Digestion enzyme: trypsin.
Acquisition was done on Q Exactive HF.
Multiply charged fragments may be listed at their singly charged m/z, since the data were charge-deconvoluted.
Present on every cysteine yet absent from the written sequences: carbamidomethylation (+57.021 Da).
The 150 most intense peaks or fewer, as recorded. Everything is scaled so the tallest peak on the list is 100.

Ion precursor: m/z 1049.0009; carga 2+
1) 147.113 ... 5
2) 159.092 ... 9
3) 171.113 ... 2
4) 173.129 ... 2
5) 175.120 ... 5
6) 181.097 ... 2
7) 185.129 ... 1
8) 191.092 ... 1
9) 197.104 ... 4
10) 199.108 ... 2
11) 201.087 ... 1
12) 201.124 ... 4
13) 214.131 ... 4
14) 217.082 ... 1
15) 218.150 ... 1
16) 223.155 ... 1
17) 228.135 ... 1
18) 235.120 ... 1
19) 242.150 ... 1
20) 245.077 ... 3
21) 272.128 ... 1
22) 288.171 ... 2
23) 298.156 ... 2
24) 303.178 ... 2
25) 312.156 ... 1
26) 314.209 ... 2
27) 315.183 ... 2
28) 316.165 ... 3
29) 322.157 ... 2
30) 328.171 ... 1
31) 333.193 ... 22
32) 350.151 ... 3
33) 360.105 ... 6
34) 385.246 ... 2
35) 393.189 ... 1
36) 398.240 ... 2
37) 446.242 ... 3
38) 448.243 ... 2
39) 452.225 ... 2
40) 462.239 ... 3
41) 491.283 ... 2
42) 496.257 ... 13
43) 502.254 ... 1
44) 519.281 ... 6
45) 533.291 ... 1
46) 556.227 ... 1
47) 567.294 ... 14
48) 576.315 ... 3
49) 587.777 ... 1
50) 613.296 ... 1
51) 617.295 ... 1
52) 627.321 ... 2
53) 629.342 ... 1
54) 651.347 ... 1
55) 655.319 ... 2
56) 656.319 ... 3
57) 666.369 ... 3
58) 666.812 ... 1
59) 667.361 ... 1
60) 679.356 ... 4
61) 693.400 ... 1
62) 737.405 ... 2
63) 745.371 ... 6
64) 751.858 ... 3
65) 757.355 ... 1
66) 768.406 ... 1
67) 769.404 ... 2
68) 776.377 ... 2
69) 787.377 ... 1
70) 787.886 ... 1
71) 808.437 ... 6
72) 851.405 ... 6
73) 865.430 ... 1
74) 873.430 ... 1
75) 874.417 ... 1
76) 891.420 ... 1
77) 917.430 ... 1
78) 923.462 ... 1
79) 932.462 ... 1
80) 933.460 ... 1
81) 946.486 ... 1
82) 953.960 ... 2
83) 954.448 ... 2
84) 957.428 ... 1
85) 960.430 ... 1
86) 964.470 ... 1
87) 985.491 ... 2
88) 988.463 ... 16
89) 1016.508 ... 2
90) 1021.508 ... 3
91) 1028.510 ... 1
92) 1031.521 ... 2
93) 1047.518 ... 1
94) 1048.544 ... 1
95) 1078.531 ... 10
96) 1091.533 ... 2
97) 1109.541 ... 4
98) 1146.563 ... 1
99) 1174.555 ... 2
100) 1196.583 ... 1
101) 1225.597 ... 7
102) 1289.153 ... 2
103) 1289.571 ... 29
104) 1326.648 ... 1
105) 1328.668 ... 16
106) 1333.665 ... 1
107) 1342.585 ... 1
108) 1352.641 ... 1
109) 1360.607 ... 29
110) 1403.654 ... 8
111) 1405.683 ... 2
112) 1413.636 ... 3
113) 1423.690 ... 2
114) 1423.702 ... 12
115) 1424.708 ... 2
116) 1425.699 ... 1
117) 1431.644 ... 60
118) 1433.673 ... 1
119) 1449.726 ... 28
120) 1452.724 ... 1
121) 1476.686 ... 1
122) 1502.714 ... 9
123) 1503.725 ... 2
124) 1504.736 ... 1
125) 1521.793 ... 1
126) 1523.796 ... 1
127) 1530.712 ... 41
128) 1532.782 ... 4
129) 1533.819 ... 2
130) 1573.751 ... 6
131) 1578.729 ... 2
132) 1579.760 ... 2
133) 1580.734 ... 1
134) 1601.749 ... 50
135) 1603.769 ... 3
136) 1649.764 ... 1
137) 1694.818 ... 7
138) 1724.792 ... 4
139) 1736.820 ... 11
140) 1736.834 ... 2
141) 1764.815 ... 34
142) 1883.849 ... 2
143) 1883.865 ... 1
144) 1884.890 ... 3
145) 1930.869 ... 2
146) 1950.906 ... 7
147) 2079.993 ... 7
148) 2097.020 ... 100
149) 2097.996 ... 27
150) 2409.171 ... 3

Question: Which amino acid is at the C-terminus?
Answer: K, lysine.

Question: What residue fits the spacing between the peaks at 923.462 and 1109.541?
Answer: A residue mass of 186.079, that of tryptophan (W), matches the observed gap of 186.079.

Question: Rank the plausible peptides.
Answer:
#1 GRPHAPEGADWDAAVAYWK 99%

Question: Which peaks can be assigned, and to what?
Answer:
| m/z | ion |
|---|---|
| 147.113 | y1 |
| 159.092 | imm. W |
| 171.113 | int(AV) |
| 197.104 | b2-NH3 |
| 214.131 | b2 |
| 235.120 | int(PH) |
| 242.150 | int(AAV) |
| 315.183 | y2-H2O |
| 316.165 | y2-NH3 |
| 322.157 | int(YW-CO) |
| 333.193 | y2 |
| 350.151 | int(YW) |
| 448.243 | b4 |
| 491.283 | a5 |
| 496.257 | y3 |
| 502.254 | b5-NH3 |
| 519.281 | b5 |
| 567.294 | y4 |
| 587.777 | b11++ |
| 666.369 | y5 |
| 737.405 | y6 |
| 745.371 | b7 |
| 808.437 | y7 |
| 873.430 | b9 |
| 923.462 | y8 |
| 988.463 | b10 |
| 1091.533 | y9-H2O |
| 1109.541 | y9 |
| 1289.571 | b12 |
| 1342.585 | b13-H2O |
| 1352.641 | y12 |
| 1360.607 | b13 |
| 1403.654 | a14 |
| 1413.636 | b14-H2O |
| 1431.644 | b14 |
| 1502.714 | a15 |
| 1503.725 | a15 iso1 |
| 1504.736 | a15 iso2 |
| 1530.712 | b15 |
| 1573.751 | a16 |
| 1578.729 | y14 |
| 1601.749 | b16 |
| 1649.764 | y15 |
| 1736.820 | a17 |
| 1764.815 | b17 |
| 1883.865 | y17 |
| 1950.906 | b18 |

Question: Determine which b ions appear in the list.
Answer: b2, b4, b5, b7, b9, b10, b11, b12, b13, b14, b15, b16, b17 and b18.